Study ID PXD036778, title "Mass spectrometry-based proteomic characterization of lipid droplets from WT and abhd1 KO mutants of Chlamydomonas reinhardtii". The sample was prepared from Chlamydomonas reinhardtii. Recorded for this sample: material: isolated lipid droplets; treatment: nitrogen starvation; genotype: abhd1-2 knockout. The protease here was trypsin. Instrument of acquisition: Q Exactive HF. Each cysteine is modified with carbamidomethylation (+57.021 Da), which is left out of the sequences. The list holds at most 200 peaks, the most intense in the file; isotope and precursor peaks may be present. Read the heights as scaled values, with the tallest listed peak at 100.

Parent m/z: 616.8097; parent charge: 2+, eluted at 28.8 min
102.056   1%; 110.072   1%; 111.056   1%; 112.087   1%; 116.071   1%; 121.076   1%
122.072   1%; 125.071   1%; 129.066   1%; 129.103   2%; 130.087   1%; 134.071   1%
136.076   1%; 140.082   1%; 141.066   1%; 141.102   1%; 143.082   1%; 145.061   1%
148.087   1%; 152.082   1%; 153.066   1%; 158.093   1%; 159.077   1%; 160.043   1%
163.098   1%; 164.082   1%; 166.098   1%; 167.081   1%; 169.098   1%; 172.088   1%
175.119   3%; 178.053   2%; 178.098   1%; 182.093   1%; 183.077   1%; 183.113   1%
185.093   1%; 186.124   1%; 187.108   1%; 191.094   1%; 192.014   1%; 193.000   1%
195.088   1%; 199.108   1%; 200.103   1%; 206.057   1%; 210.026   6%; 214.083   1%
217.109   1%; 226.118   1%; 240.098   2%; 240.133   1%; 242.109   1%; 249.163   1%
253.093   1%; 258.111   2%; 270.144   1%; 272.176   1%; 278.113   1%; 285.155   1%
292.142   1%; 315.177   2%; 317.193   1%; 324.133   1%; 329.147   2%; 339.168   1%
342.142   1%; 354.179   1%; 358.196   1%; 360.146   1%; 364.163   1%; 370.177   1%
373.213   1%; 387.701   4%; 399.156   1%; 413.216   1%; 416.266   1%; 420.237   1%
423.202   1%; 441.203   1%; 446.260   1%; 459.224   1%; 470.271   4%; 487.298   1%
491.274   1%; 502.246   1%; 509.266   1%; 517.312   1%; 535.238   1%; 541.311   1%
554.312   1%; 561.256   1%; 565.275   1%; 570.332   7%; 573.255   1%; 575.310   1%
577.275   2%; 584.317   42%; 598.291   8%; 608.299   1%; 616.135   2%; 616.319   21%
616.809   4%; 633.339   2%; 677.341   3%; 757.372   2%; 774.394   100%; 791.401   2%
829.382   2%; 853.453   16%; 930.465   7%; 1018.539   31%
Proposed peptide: AGSSGVPCTVAAR
ID confidence: 0.90
Could also be: -
Elemental formula: C49H85N17O18S
Matched intensity: 38%
Protein match: DUF676 domain-containing protein (CHLRE_05g233850v5, A0A2K3DRS6)
Location: 334-346
Taxon: Chlamydomonas reinhardtii
Neutral mass: 1231.605 Da
Fragment ions:
b2-H2O: 111.056
imm. R-NH3: 112.087
b2: 129.066
int(AA): 143.082
int(GS): 145.061
y1-NH3: 158.093
y1: 175.119
y3: 317.193
b5-H2O: 342.142
y7++: 387.701
y4: 416.266
b6: 459.224
y10++: 509.266
y5: 517.312
parent-NH3++: 608.299
parent++: 616.809
y6: 677.341
y7-NH3: 757.372
y7: 774.394